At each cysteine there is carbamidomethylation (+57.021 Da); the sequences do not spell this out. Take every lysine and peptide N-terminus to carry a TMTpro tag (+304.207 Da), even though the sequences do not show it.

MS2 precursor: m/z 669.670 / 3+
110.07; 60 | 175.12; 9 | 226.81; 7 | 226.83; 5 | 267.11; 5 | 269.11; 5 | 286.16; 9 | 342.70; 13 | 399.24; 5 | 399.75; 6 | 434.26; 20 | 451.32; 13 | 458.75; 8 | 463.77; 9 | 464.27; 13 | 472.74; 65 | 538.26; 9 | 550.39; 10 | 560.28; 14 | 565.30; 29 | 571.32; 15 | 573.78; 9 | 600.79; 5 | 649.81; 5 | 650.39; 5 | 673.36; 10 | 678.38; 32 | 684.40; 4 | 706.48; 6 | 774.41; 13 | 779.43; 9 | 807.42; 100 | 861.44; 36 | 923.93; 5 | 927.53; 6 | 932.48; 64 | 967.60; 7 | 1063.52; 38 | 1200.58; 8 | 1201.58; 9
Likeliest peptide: EMLEHMASTLAQGER
Confidence in the match: firm
Runners-up: none found
Formula: C77[13C]7H140N22[15N]2O28S2
Calculated mass: 2005.9886 Da
Observed mass: 2005.988 Da
Stretches of unproven order: A11-E14
Annotated peaks: immonium H = 110.07 | y1 = 175.12 | internal EH = 267.11 | internal HM = 269.11 | b1 = 434.26 | b5++ = 472.74 | b6++ = 538.26 | y5 = 560.28 | b2 = 565.30 | b7++ = 573.78 | y11++ = 600.79 | a3 = 650.39 | y6 = 673.36 | b3 = 678.38 | y7 = 774.41 | a4 = 779.43 | b4 = 807.42 | y8 = 861.44 | y9 = 932.48 | y10 = 1063.52 | y11 = 1200.58 | y11 iso1 = 1201.58

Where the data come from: The sample was digested using trypsin. Measured on Orbitrap Fusion Lumos.